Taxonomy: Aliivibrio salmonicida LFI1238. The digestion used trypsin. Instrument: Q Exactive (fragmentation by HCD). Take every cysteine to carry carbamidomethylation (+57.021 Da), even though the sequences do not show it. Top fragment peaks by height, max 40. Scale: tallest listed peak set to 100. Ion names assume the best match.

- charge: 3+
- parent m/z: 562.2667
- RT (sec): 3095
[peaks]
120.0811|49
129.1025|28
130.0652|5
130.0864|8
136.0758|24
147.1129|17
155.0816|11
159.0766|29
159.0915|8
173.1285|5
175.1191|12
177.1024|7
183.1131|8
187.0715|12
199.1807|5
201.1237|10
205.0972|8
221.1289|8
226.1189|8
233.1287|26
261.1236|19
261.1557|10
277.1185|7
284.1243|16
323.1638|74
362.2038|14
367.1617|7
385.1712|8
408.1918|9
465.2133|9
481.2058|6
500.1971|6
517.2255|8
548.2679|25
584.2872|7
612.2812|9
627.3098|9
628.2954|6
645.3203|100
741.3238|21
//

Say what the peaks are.
y1 +K 147.11 | y2 +N 261.16 | y3 +T 362.20 | y5 +GE 548.27 | y6 +P 645.32 | y6²⁺ 323.16 | b2 +DA 187.07 | b3 +P 284.12 | y1-H2O 129.10 | y1-NH3 130.09 | y6-H2O 627.31 | y6-NH3 628.30 | a2 159.08 | int(PG) 155.08 | int(FG-CO) 177.10 | int(FG) 205.10 | int(PY-CO) 233.13 | int(PY) 261.12 | int(FE) 277.12 | int(PGET) 385.17 | int(PYF) 408.19 | int(PYFG) 465.21 | int(FGFE) 481.21 | int(PYFGF) 612.28 | int(PYFGFE) 741.32 | Imm-F 120.08 | Imm-Y 136.08

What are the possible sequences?
DAPYFGFEIPGETNK
Match confidence: confident, 99%
Other candidates: none

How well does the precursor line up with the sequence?
Theory gives m/z 562.2666; the error is then +0.1 ppm.

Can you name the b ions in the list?
b2 and b3.